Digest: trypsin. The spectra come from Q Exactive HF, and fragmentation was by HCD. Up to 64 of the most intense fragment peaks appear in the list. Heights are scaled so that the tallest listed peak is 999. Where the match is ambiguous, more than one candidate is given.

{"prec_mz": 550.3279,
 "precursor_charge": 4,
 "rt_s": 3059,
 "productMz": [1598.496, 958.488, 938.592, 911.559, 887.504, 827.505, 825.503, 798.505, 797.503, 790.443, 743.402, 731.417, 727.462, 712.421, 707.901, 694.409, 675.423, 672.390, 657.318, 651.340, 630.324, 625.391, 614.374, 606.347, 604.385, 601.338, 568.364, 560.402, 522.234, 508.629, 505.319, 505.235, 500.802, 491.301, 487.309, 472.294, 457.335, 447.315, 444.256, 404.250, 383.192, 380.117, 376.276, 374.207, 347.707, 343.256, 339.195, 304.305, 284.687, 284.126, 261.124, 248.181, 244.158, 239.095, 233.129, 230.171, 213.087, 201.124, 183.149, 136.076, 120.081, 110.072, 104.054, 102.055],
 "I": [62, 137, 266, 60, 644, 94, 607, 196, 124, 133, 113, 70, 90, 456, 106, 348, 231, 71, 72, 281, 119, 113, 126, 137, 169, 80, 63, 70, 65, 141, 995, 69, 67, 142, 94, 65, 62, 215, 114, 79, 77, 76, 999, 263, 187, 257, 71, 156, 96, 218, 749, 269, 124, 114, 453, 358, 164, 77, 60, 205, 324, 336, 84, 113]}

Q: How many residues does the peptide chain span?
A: The peptide has 16 residues.

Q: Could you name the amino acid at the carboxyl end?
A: K, lysine.

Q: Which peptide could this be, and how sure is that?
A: [+229.1629]-LPQGSLIPYLPDAVEK[+229.1629]
P(correct): 0.99
Alternatives: -

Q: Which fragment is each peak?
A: 376.28: y1, 505.32: y2, 261.12: int. PY, 887.50: y6, 825.50: b6, 712.42: b5, 233.13: int. PY-CO, 230.17: cleaved tag, 694.41: b5-H2O, 938.59: b7, 374.21: int. IPY, 343.26: b1, 675.42: y4, 284.13: int. PDA, 136.08: imm. Y, 604.39: y3, 213.09: int. PD, 790.44: y5, 244.16: y2-H2O²⁺, 444.26: y6²⁺, 102.06: imm. E, 625.39: b4, 487.31: y2-H2O, 383.19: int. PDAV, 201.12: int. SL, 500.80: y7²⁺, 568.36: b3

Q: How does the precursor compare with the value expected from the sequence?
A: The calculated m/z is 550.3264, so the error is +2.8 ppm.